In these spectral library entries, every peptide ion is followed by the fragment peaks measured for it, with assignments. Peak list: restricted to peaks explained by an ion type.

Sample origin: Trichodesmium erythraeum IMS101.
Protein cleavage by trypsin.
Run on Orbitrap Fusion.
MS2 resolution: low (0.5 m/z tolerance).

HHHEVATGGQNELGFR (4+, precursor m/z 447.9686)
BEGIN PEAKS
175.12 Th, 37 [y1]
275.15 Th, 28 [b2]
320.61 Th, 33 [b5^2+]
356.13 Th, 26 [b6^2+]
362.24 Th, 28 [y3-NH3]
379.17 Th, 100 [y3]
380.20 Th, 18 [y3 isotope]
394.16 Th, 24 [b3-H2O]
492.31 Th, 89 [y4]
493.25 Th, 23 [y4 isotope]
541.18 Th, 18 [b4]
711.35 Th, 20 [b6]
END PEAKS
Certainty: 0.99

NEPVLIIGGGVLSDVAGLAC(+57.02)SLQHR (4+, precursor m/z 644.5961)
BEGIN PEAKS
341.11 Th, 49 [b3]
412.15 Th, 26 [a4]
440.19 Th, 59 [y3]
553.14 Th, 34 [y4 or b5]
666.32 Th, 65 [b6]
763.64 Th, 50 [y14^2+]
800.29 Th, 75 [y6]
871.30 Th, 100 [y7]
872.31 Th, 71 [y7 isotope]
950.48 Th, 24 [b10]
1041.42 Th, 88 [y9]
1112.46 Th, 55 [y10]
1413.54 Th, 41 [y13]
END PEAKS
Certainty: 0.99

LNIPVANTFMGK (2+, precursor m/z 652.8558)
BEGIN PEAKS
147.08 Th, 3 [y1]
200.20 Th, 15 [a2]
204.16 Th, 8 [y2]
211.17 Th, 15 [b2-NH3]
228.10 Th, 100 [b2]
335.18 Th, 9 [y3]
341.16 Th, 6 [b3]
434.16 Th, 4 [y8^2+]
465.23 Th, 4 [y4-NH3]
482.23 Th, 11 [y4]
482.74 Th, 7 [y9^2+]
583.32 Th, 6 [y5]
697.28 Th, 10 [y6]
698.31 Th, 5 [y6 isotope]
768.31 Th, 28 [y7]
769.35 Th, 13 [y7 isotope]
867.43 Th, 14 [y8]
868.39 Th, 6 [y8 isotope]
946.40 Th, 4 [y9-H2O]
947.44 Th, 6 [y9-NH3]
964.47 Th, 56 [y9]
965.43 Th, 25 [y9 isotope]
END PEAKS
Certainty: 0.99

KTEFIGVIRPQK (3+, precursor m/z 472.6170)
BEGIN PEAKS
129.06 Th, 34 [y1-H2O]
147.13 Th, 10 [y1]
213.10 Th, 7 [b2-NH3]
342.13 Th, 8 [b3-NH3]
354.11 Th, 7 [y3-H2O]
359.14 Th, 8 [b3]
372.14 Th, 14 [y3]
456.20 Th, 6 [y8^2+]
489.18 Th, 7 [b4-NH3]
506.21 Th, 11 [b4]
511.29 Th, 7 [y4-NH3]
528.28 Th, 14 [y4]
591.29 Th, 6 [a5]
623.36 Th, 9 [y5-H2O]
624.38 Th, 20 [y5-NH3]
625.37 Th, 7 [y5-NH3 isotope]
641.37 Th, 45 [y5]
642.37 Th, 24 [y5 isotope]
676.32 Th, 6 [b6]
740.47 Th, 13 [y6]
780.47 Th, 16 [y7-NH3]
781.40 Th, 9 [y7-NH3 isotope]
797.44 Th, 100 [y7]
910.52 Th, 19 [y8]
1057.56 Th, 9 [y9]
END PEAKS
Certainty: 0.99